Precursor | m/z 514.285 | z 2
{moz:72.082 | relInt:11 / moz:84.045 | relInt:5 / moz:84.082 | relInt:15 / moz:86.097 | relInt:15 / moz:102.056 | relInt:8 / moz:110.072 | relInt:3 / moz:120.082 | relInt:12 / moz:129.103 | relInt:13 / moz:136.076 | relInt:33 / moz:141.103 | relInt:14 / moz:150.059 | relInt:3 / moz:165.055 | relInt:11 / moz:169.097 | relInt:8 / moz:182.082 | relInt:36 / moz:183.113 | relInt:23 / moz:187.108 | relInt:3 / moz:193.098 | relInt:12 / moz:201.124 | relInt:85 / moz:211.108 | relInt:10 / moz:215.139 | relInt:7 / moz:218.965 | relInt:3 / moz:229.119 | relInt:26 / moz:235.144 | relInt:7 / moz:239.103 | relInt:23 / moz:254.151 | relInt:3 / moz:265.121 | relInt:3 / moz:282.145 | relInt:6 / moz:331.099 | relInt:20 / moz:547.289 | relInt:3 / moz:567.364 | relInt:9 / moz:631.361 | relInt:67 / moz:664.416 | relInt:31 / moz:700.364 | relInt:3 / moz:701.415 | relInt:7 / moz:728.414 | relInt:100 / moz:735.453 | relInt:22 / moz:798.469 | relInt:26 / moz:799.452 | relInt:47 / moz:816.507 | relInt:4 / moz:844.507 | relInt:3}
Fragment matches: [(265.121, "y2 +VM(+15.99)"), (631.361, "y5 +PRL"), (728.414, "y6 +P"), (799.452, "y7 +A"), (229.119, "b2 +EV"), (567.364, "y5-64"), (664.416, "y6-64"), (735.453, "y7-64"), (211.108, "b2-18"), (282.145, "b3-18"), (844.507, "b8-18"), (102.056, "a1"), (201.124, "a2"), (141.103, "internal-AP-28"), (169.097, "internal-AP"), (72.082, "imm V"), (84.045, "imm E-18"), (86.097, "imm L/I")]
Likeliest peptide: EVAPPRLVM(+15.99) (99%)
Molecular formula: C45H78N12O13S
Intensity explained: 64%
Protein match: Non-receptor tyrosine-protein kinase TYK2 (TYK2, P29597)
Position in protein: 437-445
Taxon: Homo sapiens
Precursor neutral mass: 1026.555 Da

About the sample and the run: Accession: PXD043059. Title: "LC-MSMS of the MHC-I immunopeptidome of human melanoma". The origin of the sample is Homo sapiens. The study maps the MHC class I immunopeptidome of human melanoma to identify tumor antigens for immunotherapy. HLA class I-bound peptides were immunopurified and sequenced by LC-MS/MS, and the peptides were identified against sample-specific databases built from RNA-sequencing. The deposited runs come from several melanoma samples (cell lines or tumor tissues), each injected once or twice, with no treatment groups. Conditions of this sample: extract: MHC class I immunoprecipitated peptides. The analysis was done without digesting the sample with a protease. Measured on orbitrap.